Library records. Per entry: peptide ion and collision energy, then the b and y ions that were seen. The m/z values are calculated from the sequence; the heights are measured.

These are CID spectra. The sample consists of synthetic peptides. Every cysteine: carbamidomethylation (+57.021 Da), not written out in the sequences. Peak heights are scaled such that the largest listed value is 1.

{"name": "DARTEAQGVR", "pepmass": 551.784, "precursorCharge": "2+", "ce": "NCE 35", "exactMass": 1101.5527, "m_z": [175.119,343.172,458.752,459.267,494.270,530.305,573.263,659.347,760.395,772.358,829.380,928.448], "intensity": [0.01,0.01,0.03,0.02,1.00,0.07,0.03,0.02,0.06,0.02,0.02,0.03], "ann": ["y_1","b_3","y_8 2+","y_4","y_9 2+","y_5","b_5","y_6","y_7","b_7","b_8","b_9"]}

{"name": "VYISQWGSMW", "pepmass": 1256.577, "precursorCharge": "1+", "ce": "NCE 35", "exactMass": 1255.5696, "m_z": [463.255,480.191,591.314,666.270,777.393,794.329,881.361,921.446,1052.487], "intensity": [0.21,0.26,0.11,0.95,1.00,0.32,0.26,0.63,0.79], "ann": ["b_4","y_4","b_5","y_5","b_6","y_6","y_7","b_8","b_9"]}

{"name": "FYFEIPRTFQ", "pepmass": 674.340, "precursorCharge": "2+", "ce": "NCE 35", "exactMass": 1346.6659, "m_z": [294.145,311.139,381.219,395.193,458.207,519.274,527.771,551.294,587.250,600.806,601.306,648.346,700.334,761.430,797.387,890.473,953.488,1037.542,1054.536,1201.604], "intensity": [0.02,0.12,0.18,0.01,0.07,0.14,0.06,0.03,0.24,0.03,0.03,1.00,0.37,0.16,0.02,0.15,0.02,0.25,0.10,0.05], "ann": ["y_2","b_2","y_6 2+","y_3","b_3","y_8 2+","b_8 2+","y_4","b_4","y_9 2+","b_9 2+","y_5","b_5","y_6","b_6","y_7","b_7","y_8","b_8","b_9"]}

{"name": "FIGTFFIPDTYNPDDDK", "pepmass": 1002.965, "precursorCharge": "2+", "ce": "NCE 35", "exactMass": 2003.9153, "m_z": [566.297,589.246,703.289,713.366,826.450,866.353,967.400,1082.427,1179.480,1292.564,1302.641,1416.683,1439.633,1586.701,1743.790,1744.770], "intensity": [0.03,0.07,0.04,0.07,0.15,0.01,0.03,0.02,1.00,0.16,0.02,0.06,0.14,0.06,0.01,0.01], "ann": ["b_5","y_5","y_6","b_6","b_7","y_7","y_8","y_9","y_10","y_11","b_11","b_12","y_12","y_13","b_15","y_15"]}

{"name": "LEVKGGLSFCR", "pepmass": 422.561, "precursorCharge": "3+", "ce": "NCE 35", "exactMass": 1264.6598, "m_z": [241.613,243.134,285.129,335.150,342.202,349.216,392.732,462.740,482.218,512.274,569.250,576.795,697.424,784.456,796.377], "intensity": [0.04,0.19,0.07,0.12,0.01,0.02,0.03,0.03,0.07,1.00,0.08,0.13,0.04,0.01,0.01], "ann": ["y_3 2+","b_2","y_4 2+","y_2","b_3","b_7 2+","b_8 2+","y_8 2+","y_3","y_9 2+","y_4","y_10 2+","b_7","b_8","y_7"]}

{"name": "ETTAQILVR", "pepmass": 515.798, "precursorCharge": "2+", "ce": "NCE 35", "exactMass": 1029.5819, "m_z": [175.119,231.098,274.187,314.711,350.229,387.271,400.753,403.182,451.277,500.355,531.241,628.414,644.325,699.451,757.409,800.499,856.477], "intensity": [0.35,0.04,0.54,0.03,0.01,1.00,0.11,0.02,0.02,0.66,0.02,0.49,0.04,0.11,0.07,0.17,0.05], "ann": ["y_1","b_2","y_2","y_5 2+","y_6 2+","y_3","y_7 2+","b_4","y_8 2+","y_4","b_5","y_5","b_6","y_6","b_7","y_7","b_8"]}

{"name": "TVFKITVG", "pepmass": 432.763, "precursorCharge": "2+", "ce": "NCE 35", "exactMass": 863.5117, "m_z": [175.108,201.123,332.705,348.192,389.239,395.247,517.334,589.371,664.403,690.419,789.487], "intensity": [0.02,0.35,0.01,0.02,0.01,0.08,0.03,0.03,1.00,0.03,0.01], "ann": ["y_2","b_2","y_6 2+","b_3","y_4","b_7 2+","y_5","b_5","y_6","b_6","b_7"]}

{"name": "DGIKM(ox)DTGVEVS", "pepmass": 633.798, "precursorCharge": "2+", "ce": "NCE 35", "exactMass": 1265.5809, "m_z": [205.118,286.140,334.161,467.221,490.251,531.742,561.270,576.284,581.276,591.298,676.297,777.345,834.366,853.361,933.435,981.456,1062.477], "intensity": [0.03,0.03,0.05,0.04,0.01,0.89,0.01,0.03,1.00,0.02,0.02,0.05,0.02,0.02,0.25,0.05,0.24], "ann": ["y_2","b_3","y_3","b_9 2+","y_5","b_10 2+","b_5","y_11 2+","b_11 2+","y_6","b_6","b_7","b_8","y_8","b_9","y_9","b_10"]}

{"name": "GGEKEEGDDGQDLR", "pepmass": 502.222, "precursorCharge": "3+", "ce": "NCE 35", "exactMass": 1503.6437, "m_z": [175.119,244.093,266.148,288.203,294.659,315.640,344.151,352.172,372.188,401.664,403.230,409.686,438.196,459.178,487.689,531.289,551.718,588.310,609.231,630.273,631.286,665.773,687.294,695.808,703.337,802.321,917.348,974.370], "intensity": [0.11,0.04,0.07,0.57,0.13,0.04,0.09,0.22,0.02,0.41,1.00,0.09,0.09,0.91,0.41,0.33,0.37,0.52,0.43,0.26,0.20,0.15,0.20,0.15,0.20,0.26,0.13,0.04], "ann": ["y_1","b_3","y_4 2+","y_2","y_5 2+","b_6 2+","b_7 2+","y_6 2+","b_4","b_8 2+","y_3","y_7 2+","y_8 2+","b_9 2+","b_10 2+","y_4","b_11 2+","y_5","b_12 2+","b_6","y_11 2+","b_13 2+","b_7","y_12 2+","y_6","b_8","b_9","b_10"]}

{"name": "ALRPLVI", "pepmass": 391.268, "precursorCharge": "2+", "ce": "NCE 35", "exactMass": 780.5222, "m_z": [132.102,185.128,231.170,276.187,325.721,341.230,355.750,441.307,551.366,597.408,650.435], "intensity": [0.22,0.03,0.04,0.02,0.22,0.17,0.10,0.17,0.10,0.06,1.00], "ann": ["y_1","b_2","y_2","b_5 2+","b_6 2+","b_3","y_6 2+","y_4","b_5","y_5","b_6"]}

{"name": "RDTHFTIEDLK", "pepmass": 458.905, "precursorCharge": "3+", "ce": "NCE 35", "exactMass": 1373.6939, "m_z": [147.113,255.625,260.197,272.135,329.159,379.683,433.237,436.225,500.746,501.766,504.266,510.242,552.290,558.259,617.350,657.310,718.398,758.358,865.467], "intensity": [0.02,0.03,0.28,0.04,0.04,0.05,0.02,0.02,0.03,0.01,0.01,0.08,0.04,1.00,0.03,0.02,0.05,0.01,0.02], "ann": ["y_1","b_4 2+","y_2","b_2","b_5 2+","b_6 2+","y_7 2+","b_7 2+","b_8 2+","y_8 2+","y_4","b_4","y_9 2+","b_9 2+","y_5","b_5","y_6","b_6","y_7"]}